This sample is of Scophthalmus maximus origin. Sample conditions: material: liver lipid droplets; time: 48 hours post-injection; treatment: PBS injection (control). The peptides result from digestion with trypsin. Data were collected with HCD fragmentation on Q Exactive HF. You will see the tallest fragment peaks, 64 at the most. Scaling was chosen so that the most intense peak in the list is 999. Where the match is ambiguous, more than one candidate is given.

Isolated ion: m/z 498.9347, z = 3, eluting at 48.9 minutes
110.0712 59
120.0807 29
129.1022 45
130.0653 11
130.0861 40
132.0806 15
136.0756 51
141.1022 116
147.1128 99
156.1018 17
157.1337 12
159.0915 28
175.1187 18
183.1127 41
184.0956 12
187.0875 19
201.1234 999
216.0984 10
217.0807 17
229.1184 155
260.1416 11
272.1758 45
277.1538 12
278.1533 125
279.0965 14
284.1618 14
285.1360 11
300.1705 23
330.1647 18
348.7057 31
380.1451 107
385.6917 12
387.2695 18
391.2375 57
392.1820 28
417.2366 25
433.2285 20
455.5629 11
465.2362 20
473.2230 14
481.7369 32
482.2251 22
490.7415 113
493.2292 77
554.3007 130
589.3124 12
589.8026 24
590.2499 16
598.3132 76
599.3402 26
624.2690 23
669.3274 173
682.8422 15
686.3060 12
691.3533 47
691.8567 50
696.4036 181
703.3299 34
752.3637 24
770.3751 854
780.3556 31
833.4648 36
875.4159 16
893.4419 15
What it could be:
  LWNTFHPPDLVR [90%]
Modifications: none | Chemical formula: C71H103N19O17 | Theoretical neutral mass: 1493.7779 Da | Intensity explained: 16% | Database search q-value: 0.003 | Neutral mass: 1493.782 Da
Peak identities: y6 696.40, y10^2 598.31, imm(H) 110.07, y11^2 isotope 691.86, y11^2 691.35, a2 272.18, y7 833.46, y6^2 348.71, imm(F) 120.08, imm(W) 159.09, y7^2 417.24, y10-NH3^2 589.80, b2 300.17, y1 175.12, y3 387.27, y11-NH3^2 682.84, y10-H2O^2 589.31